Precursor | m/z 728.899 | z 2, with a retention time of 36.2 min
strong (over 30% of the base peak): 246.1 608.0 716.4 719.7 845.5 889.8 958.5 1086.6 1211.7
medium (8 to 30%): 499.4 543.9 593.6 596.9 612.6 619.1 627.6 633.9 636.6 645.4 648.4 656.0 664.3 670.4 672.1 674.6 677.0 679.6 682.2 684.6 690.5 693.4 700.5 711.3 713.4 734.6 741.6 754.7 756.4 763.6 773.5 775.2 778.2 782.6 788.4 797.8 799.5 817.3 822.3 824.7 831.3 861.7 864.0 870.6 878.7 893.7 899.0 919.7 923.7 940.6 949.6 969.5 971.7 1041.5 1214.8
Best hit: IEKKIEAHFDAR, probability 0.99
Monoisotopic mass: 1455.7834 Da | Share of listed intensity explained: 45% | Bonds covered: 8 of 11 | Protein: Titin (TTN, A0ABM5EUM0) | Organism: Pogona vitticeps
Interpreted peaks: 246.1 is y2 | 499.4 is b4 | 543.9 is y9(2+) | 608.0 is y10(2+) | 612.6 is b5 | 645.4 is y5 | 716.4 is y6 | 719.7 is precursor-H2O(2+) | 741.6 is b6 | 845.5 is y7 | 949.6 is b8 | 958.5 is y8 | 1086.6 is y9 | 1211.7 is b10 | 1214.8 is y10

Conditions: Derived from Pogona vitticeps. The study profiles transcriptome and proteome changes across the hibernation season in a reptile, the central bearded dragon. Brain, heart and skeletal muscle were taken from three male animals per time point; proteomics compared late hibernation with 2 months post-arousal using label-free quantification. Protease: trypsin. Instrument | Orbitrap Fusion Lumos. MS2 resolution: low (0.5 m/z tolerance).